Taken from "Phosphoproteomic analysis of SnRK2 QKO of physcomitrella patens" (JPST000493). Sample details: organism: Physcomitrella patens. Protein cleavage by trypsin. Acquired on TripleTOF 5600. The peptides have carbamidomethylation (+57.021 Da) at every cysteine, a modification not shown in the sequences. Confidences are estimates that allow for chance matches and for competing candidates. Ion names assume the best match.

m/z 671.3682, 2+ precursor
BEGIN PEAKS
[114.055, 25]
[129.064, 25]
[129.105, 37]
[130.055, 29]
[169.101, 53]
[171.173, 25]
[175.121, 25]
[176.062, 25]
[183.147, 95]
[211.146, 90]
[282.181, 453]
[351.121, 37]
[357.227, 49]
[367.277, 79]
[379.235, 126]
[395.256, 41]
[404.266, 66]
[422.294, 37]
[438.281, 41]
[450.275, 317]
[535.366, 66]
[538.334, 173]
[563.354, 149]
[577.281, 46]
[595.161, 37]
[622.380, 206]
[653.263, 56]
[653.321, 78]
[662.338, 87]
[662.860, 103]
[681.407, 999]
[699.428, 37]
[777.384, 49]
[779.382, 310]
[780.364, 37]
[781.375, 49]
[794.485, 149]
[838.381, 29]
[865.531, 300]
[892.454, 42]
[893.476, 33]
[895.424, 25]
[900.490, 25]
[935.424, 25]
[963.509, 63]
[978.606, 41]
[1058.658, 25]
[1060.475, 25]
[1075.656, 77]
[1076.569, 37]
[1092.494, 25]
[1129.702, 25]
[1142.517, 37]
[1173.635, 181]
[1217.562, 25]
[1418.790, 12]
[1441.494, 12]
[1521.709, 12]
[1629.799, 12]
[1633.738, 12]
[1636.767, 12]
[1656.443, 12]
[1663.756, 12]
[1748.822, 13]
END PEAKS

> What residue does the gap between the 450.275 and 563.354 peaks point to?
Gap: 113.079 | Match: leucine or isoleucine (L/I) | Residue mass: 113.084

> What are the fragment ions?
175.121 is y1 | 779.382 is y6 | 892.454 is y7 | 963.509 is y8 | 1076.569 is y9 | 1173.635 is y10 | 379.235 is b4 | 450.275 is b5 | 563.354 is b6 | 357.227 is y3-H3PO4 | 681.407 is y6-H3PO4 | 794.485 is y7-H3PO4 | 865.531 is y8-H3PO4 | 978.606 is y9-H3PO4 | 1075.656 is y10-H3PO4 | 538.334 is y10-H3PO4++ | 622.380 is prec-H3PO4++ | 662.860 is prec-NH3++ | 211.146 is PL internal | 282.181 is APL internal

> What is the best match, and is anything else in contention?
PAPLAIPINLS[Phospho]R (secure)

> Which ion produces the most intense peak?
For m/z 681.407, the assignment is y6-H3PO4: the last 6 residues (PINLSR), charge 1+ after loss of phosphoric acid.